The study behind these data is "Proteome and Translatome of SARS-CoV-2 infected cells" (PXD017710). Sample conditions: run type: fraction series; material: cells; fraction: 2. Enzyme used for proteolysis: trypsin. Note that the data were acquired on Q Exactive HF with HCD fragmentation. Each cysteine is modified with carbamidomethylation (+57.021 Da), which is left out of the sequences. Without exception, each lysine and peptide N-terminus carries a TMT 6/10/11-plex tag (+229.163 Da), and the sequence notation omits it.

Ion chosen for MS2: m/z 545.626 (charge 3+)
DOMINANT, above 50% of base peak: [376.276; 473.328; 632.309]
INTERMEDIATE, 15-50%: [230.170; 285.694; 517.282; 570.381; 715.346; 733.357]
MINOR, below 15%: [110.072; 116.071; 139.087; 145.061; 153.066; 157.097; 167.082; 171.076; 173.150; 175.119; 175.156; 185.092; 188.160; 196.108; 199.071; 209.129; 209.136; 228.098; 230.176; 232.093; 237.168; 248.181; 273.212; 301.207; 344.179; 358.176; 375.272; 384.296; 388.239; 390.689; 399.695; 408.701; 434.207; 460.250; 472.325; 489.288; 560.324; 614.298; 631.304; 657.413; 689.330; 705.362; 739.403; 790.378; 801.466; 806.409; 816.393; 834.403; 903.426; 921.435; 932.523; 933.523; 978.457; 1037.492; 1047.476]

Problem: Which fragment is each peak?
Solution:
| m/z | ion |
|---|---|
| 376.276 | y1 |
| 473.328 | y2 |
| 237.168 | y2^2 |
| 570.381 | y3 |
| 285.694 | y3^2 |
| 657.413 | y4 |
| 801.466 | y6 |
| 301.207 | b1 |
| 388.239 | b2 |
| 517.282 | b3 |
| 632.309 | b4 |
| 733.357 | b5 |
| 834.403 | b6 |
| 921.435 | b7 |
| 978.457 | b8 |
| 614.298 | b4-18 |
| 715.346 | b5-18 |
| 816.393 | b6-18 |
| 903.426 | b7-18 |
| 1047.476 | b9-18 |
| 273.212 | a1 |
| 489.288 | a3 |
| 705.362 | a5 |
| 806.409 | a6 |
| 145.061 | SG internal |
| 157.097 | SP-28 internal |
| 167.082 | SP-18 internal |
| 185.092 | SP internal |
| 232.093 | SGS internal |
| 230.170 | tag ion |

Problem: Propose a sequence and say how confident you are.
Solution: ASEDTTSGSPPK (0.99)

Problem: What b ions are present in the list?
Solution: b1, b2, b3, b4, b5, b6, b7 and b8.

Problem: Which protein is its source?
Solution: Apoptosis inhibitor 5 (API5, Q9BZZ5), residues 456 to 467.

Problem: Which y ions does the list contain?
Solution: y1, y2, y3, y4 and y6.